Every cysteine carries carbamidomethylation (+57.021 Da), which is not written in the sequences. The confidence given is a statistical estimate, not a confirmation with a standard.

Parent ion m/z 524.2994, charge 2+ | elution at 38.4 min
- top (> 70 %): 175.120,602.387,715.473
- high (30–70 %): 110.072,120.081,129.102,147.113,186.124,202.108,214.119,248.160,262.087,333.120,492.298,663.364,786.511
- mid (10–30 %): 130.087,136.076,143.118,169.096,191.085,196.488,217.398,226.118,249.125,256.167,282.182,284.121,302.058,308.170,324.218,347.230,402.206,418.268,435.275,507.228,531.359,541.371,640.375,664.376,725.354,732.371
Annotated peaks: 147.11 (y1 +K), 248.16 (y2 +T), 347.23 (y3 +V), 418.27 (y4 +A), 531.36 (y5 +L), 602.39 (y6 +A), 715.47 (y7 +L), 786.51 (y8 +A), 262.09 (b3 +GGM[+15.9949]), 333.12 (b4 +A), 129.10 (y1-H2O), 130.09 (y1-NH3), 492.30 (parent-CH4SO^2), 256.17 (int ALA)
Potential peptides:
- GGM[+15.9949]ALALAVTK (firm)
Mods: oxidation on M3; Chemical formula: C45H82N12O14S; Monoisotopic mass: 1046.5794 Da; Mass error: +4.6 ppm; Bond coverage: 8 of 10; Source protein: RNA-binding protein RO60 (RO60, P10155); Location: 160-170; Protein's organism: Homo sapiens; Observed mass: 1046.584 Da; Residues the ladder does not order: G1-M3

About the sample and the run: Material from Homo sapiens was analysed. Enzyme used for proteolysis: trypsin. Note that the data were acquired on Q Exactive with HCD fragmentation.